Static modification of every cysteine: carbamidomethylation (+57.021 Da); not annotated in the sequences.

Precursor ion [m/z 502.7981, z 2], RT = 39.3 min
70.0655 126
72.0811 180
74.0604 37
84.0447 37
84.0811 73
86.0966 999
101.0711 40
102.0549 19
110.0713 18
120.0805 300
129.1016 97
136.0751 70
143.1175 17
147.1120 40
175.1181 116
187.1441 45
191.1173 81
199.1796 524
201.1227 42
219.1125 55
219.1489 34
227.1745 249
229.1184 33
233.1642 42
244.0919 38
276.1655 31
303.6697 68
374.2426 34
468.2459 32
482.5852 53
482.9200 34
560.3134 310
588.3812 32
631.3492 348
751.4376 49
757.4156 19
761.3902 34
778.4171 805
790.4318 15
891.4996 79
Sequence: LLFAGNLTR
Reliability: near certain
PTMs: none
Formula: C46H77N13O12
Precursor mass error: +0.2 ppm
Share of listed intensity explained: 76%
Order taken from the database: G5-L7
Annotated peaks:
- imm(T), 74.0604
- imm(L/I), 86.0966
- imm(F), 120.0805
- y1, 175.1181
- internal FA-CO, 191.1173
- a2, 199.1796
- internal FA, 219.1125
- b2, 227.1745
- y2, 276.1655
- b3, 374.2426
- y5, 560.3134
- y6, 631.3492
- y7-NH3, 761.3902
- y7, 778.4171
- y8, 891.4996

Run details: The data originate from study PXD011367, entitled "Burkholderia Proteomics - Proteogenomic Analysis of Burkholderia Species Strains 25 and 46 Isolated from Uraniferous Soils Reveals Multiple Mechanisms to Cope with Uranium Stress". Origin (species): Burkholderia sp. H5.7(2011). The digesting enzyme was trypsin. Recorded on Q Exactive.